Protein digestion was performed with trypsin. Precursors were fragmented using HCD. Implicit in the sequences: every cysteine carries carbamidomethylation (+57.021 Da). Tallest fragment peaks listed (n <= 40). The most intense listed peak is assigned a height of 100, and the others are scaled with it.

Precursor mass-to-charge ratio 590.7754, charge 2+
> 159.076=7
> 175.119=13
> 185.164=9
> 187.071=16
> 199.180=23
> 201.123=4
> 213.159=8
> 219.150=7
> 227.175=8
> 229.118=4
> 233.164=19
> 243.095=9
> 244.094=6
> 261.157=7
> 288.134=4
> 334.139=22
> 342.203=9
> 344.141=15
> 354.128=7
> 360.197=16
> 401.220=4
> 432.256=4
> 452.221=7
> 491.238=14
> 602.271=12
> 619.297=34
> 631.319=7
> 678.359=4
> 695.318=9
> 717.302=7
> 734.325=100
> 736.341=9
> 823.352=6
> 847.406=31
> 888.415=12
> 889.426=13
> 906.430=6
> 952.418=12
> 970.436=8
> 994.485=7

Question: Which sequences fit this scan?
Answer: ADFIDQMANR - high

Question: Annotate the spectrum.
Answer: 175.119 (y(1)+), 360.197 (y(3)+), 491.238 (y(4)+), 619.297 (y(5)+), 734.325 (y(6)+), 847.406 (y(7)+), 994.485 (y(8)+), 187.071 (b(2)+), 334.139 (b(3)+), 602.271 (y(5)-NH3+), 717.302 (y(6)-NH3+), 159.076 (a(2)+), 201.123 (int. ID-CO), 229.118 (int. ID), 233.164 (int. FI-CO), 244.094 (int. DQ), 261.157 (int. FI)